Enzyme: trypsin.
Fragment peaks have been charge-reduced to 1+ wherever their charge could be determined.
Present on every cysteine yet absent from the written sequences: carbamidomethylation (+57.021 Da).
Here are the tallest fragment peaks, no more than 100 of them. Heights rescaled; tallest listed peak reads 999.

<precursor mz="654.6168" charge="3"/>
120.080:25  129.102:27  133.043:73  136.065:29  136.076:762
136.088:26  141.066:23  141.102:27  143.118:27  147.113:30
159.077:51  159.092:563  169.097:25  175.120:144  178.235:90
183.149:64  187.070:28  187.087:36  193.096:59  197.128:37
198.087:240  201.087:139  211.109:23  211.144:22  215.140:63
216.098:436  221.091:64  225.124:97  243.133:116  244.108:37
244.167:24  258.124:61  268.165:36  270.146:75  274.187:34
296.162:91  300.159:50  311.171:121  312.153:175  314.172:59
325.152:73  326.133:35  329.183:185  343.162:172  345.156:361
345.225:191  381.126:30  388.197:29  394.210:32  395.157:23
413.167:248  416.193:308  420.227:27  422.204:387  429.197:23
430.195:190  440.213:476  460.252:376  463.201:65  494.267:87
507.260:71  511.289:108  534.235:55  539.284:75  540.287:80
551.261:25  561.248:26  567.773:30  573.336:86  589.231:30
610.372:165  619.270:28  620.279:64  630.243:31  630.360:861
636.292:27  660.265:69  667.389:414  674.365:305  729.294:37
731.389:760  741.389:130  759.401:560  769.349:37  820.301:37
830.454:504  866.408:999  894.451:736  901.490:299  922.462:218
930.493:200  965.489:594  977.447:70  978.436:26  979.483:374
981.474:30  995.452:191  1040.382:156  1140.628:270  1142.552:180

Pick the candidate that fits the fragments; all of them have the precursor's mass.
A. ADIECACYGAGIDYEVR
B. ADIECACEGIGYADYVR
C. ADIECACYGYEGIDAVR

The answer is C, ADIECACYGYEGIDAVR.

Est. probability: 99%
Explained peaks: 133.04 = Imm-C(cam), 136.08 = Imm-Y, 159.08 = a2, 175.12 = y1, 187.07 = b2, 274.19 = y2, 300.16 = b3, 345.23 = y3, 381.13 = internal CYG, 429.20 = b4, 460.25 = y4, 573.34 = y5, 589.23 = b5, 630.36 = y6, 660.27 = b6, 741.39 = y7-18, 759.40 = y7, 820.30 = b7, 922.46 = y8, 979.48 = y9, 1040.38 = b9, 1142.55 = y10